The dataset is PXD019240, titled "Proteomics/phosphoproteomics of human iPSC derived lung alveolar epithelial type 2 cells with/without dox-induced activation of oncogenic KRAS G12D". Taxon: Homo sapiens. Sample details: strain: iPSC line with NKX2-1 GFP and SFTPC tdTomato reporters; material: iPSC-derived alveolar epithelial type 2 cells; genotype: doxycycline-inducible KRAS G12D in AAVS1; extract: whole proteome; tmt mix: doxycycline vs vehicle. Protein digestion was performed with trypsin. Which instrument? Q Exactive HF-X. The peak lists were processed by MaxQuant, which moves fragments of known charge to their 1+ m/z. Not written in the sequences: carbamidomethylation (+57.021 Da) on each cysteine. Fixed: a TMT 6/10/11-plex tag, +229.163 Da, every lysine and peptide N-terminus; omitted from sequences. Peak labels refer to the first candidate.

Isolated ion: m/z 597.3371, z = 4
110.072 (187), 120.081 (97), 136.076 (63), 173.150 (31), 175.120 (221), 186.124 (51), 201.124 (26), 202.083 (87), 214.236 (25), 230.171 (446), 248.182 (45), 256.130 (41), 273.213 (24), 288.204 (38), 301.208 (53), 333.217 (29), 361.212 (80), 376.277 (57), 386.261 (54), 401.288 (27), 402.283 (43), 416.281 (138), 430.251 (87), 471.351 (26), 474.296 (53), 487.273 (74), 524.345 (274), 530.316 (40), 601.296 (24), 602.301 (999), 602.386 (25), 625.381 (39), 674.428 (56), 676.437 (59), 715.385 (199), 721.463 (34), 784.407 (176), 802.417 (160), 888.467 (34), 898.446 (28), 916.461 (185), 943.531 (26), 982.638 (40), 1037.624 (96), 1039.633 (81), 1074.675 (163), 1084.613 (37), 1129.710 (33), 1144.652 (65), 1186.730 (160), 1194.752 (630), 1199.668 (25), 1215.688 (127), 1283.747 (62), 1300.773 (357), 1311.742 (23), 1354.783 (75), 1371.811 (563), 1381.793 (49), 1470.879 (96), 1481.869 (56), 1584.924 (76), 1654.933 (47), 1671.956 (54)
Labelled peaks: y1 at 175.120, y2 at 288.204, y3 at 401.288, y5 at 625.381, y6 at 982.638, y7 at 1129.710, y8 at 1186.730, y9 at 1300.773, y10 at 1371.811, y11 at 1470.879, y12 at 1584.924, y13 at 1671.956, b1 at 301.208, b2 at 430.251, b3 at 487.273, b4 at 602.301, b5 at 715.385, b6 at 802.417, b7 at 916.461, y9-NH3 at 1283.747, y10-NH3 at 1354.783, y13-NH3 at 1654.933, b6-H2O at 784.407, b7-H2O at 898.446, a1 at 273.213, a7 at 888.467, internal-IS at 201.124, internal-SN at 202.083, imm H at 110.072, imm F at 120.081, whole tag at 230.171
Proposed sequence: AEGDISNVANGFKSHLIR
Match confidence: confident
Calculated mass: 2385.3170 Da | Share of listed intensity explained: 64% | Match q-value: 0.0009 | Taxon: Homo sapiens